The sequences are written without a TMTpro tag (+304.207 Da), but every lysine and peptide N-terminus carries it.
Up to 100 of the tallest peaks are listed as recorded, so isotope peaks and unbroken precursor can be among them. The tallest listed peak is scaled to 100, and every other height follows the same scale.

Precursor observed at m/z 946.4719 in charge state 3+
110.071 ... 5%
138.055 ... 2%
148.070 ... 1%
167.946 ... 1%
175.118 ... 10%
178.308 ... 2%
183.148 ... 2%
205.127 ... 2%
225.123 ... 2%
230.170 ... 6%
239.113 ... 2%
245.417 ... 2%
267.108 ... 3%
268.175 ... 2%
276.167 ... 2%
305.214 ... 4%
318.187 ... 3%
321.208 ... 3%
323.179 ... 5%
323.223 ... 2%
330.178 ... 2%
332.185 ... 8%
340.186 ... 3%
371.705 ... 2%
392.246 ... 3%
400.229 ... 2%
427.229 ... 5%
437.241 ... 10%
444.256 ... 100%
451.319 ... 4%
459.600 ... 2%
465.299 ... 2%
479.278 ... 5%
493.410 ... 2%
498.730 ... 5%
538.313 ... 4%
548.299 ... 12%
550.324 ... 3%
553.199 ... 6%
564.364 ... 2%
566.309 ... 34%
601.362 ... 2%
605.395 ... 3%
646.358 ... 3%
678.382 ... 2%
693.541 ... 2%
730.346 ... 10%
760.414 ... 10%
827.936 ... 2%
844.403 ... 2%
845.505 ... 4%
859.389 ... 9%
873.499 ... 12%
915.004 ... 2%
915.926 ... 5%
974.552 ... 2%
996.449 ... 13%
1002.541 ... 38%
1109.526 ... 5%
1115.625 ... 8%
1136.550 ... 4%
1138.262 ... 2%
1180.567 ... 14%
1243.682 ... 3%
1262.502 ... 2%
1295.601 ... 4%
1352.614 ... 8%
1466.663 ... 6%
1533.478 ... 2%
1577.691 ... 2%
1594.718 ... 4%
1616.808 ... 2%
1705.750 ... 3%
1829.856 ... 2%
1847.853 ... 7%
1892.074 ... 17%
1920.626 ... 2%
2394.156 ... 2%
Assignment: SSSPPIEIQQNGDALHENGDPATR
Match confidence: confident, 99%
Modifications: only the fixed ones; Chemical formula: C112[13C]7H190N34[15N]2O44; Theoretical neutral mass: 2836.3912 Da; Precursor mass error: +0.9 ppm; Bond coverage: 19 of 23; Source protein: NEDD4-like E3 ubiquitin-protein ligase WWP1 (Wwp1, Q8BZZ3); Position in protein: 153-176; Precursor neutral mass: 2836.394 Da; Residues the ladder does not order: N18-D20, P21-A22
Assigned peaks: 110.071 H immonium, 175.118 y1, 239.113 int HE-CO, 267.108 int HE, 276.167 y2, 305.214 intact tag, 330.178 y3-NH3, 340.186 int PIE, 392.246 b1, 427.229 y4-NH3, 437.241 int PPIE, 444.256 y4, 479.278 b2, 498.730 y9++, 538.313 a3, 548.299 b3-H2O, 550.324 int PPIEI, 566.309 b3, 678.382 int PPIEIQ, 730.346 y7, 760.414 b5, 845.505 a6, 859.389 y8, 873.499 b6, 974.552 a7, 996.449 y9, 1002.541 b7, 1109.526 y10, 1115.625 b8, 1136.550 y21++, 1180.567 y11, 1243.682 b9, 1295.601 y12, 1352.614 y13, 1466.663 y14, 1577.691 y15-NH3, 1594.718 y15, 1705.750 y16-NH3, 2394.156 b20

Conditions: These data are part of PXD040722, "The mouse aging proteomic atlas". The sample material stems from Mus musculus. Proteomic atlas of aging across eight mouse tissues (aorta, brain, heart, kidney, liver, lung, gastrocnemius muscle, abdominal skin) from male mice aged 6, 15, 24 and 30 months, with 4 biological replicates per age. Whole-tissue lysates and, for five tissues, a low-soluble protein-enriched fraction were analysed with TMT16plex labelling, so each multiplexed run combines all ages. Recorded for this sample: strain: C57BL/6J; genotype: wild type; mixed in run: ages 6, 15, 24 and 30 months. The proteins were cleaved with trypsin. Instrument: Orbitrap Fusion Lumos.